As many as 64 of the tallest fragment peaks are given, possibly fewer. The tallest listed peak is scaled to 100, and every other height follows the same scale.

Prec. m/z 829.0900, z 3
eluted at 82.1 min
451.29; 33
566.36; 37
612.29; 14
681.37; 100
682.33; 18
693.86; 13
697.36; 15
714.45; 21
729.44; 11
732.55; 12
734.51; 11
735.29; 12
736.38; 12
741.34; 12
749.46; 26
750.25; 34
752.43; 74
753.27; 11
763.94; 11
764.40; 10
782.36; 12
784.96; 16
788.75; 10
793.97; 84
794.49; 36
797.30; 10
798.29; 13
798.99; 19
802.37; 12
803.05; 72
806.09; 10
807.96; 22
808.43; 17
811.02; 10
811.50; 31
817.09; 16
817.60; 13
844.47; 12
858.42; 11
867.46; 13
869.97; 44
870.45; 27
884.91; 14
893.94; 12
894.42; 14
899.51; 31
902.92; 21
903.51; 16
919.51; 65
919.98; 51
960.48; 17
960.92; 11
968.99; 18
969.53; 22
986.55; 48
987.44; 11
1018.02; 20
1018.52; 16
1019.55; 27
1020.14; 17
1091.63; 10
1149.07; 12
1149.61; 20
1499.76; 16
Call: TSDGSTVVAAVHGGFISFADDK(+304.21) (near certain)
Modifications: a TMTpro tag on K22
Monoisotopic mass: 2484.2457 Da
Cleavages seen: 15 of 21
Protein: ATP synthase epsilon chain (atpC, A0A291QFD2)
Neutral mass: 2484.248 Da
Peak identities:
681.37 y(3)
793.97 b(17)^2+
752.43 y(4)
919.51 y(15)^2+
986.55 y(6)
869.97 y(14)^2+
566.36 y(2)
750.25 b(16)^2+
451.29 y(1)
899.51 y(5)
1019.55 y(17)^2+
749.46 y(11)^2+
902.92 b(19)^2+
1018.02 b(21)^2+
798.99 y(12)^2+
682.33 y(3) isotope
968.99 y(16)^2+
1499.76 b(16)
784.96 b(17)-18^2+
867.46 b(18)^2+
693.86 b(15)^2+
893.94 b(19)-18^2+
1149.07 y(20)^2+
858.42 b(18)-18^2+
753.27 y(4) isotope
987.44 y(6) isotope
729.44 b(8)-18
1091.63 y(19)^2+

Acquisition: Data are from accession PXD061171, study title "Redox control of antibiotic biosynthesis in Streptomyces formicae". Species of origin: Streptomyces formicae. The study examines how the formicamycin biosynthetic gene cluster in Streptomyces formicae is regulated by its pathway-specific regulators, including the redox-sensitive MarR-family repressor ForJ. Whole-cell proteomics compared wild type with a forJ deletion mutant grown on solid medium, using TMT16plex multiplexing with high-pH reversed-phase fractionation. Sample details: material: whole-cell biomass; medium: SFM agar; time: 5 days growth. The digesting enzyme was trypsin. The fragmentation method was CID, and the measurements were made on Orbitrap Eclipse. Fragment m/z values are accurate only to about 0.5.